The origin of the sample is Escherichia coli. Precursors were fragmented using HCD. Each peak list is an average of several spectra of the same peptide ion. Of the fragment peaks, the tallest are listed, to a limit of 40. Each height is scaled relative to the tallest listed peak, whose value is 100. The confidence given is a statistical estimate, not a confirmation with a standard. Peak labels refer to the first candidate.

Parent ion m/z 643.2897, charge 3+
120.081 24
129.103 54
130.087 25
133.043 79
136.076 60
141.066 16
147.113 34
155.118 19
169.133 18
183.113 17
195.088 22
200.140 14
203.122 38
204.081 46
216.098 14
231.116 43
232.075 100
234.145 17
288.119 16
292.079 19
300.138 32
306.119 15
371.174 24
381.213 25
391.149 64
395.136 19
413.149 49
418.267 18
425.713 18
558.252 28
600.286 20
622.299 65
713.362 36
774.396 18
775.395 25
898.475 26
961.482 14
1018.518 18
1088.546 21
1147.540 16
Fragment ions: y1 (147.113); y7 (713.362); y8^2+ (425.713); y10 (1018.518); b2 (216.098); y1-H2O (129.103); y1-NH3 (130.087); Imm-F (120.081); Imm-C(cam) (133.043); Imm-Y (136.076)
Peptide matches:
1. TNC[+57.0215]YHAYPAHAAFGGYK (0.90)
PTMs: carbamidomethylation on C3
Chemical formula: C88H118N24O24S
Share of listed intensity explained: 30%
Cleavages seen: 5 of 16
Protein match: Aldehyde dehydrogenase B (aldB, P37685)
Taxon: Escherichia coli